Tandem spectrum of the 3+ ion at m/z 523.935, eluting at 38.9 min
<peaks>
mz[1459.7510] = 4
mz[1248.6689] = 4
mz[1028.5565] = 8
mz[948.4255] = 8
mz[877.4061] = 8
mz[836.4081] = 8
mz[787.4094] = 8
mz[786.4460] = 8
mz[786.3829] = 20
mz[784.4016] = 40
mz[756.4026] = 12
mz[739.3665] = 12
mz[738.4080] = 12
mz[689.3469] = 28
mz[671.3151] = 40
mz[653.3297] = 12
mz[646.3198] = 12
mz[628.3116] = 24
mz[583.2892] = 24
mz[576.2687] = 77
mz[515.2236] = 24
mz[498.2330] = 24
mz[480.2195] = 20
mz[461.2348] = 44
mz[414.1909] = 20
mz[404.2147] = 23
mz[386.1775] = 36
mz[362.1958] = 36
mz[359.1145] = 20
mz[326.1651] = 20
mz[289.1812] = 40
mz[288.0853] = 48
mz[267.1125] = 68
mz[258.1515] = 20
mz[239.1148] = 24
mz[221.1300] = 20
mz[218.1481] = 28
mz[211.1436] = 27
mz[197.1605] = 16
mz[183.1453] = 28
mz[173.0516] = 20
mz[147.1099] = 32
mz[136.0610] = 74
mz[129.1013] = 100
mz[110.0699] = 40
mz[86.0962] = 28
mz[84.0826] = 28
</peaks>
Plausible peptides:
1) GVTFHELPIDGDAAK [99%]
Chemical formula: C70H108N18O23; Monoisotopic mass: 1568.7835 Da; Explained intensity: 72%; Bond coverage: 12 of 14; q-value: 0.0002
What each peak is: 84.08 (Imm-K-NH3), 86.10 (Imm-L/I), 110.07 (Imm-H), 129.10 (a2), 147.11 (y1), 183.15 (int LP-CO), 211.14 (int LP), 218.15 (y2), 239.11 (int HE-CO), 258.15 (b3), 267.11 (int HE), 288.09 (int DGD), 289.18 (y3), 359.11 (int DGDA), 386.18 (int TFH), 404.21 (y4), 461.23 (y5), 515.22 (int TFHE), 576.27 (y6), 583.29 (y11²⁺), 653.33 (b6-H2O), 671.32 (b6), 689.35 (y7), 756.40 (a7), 784.40 (b7), 786.38 (y8), 1028.56 (y10)

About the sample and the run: Enzymatic digestion was performed using trypsin.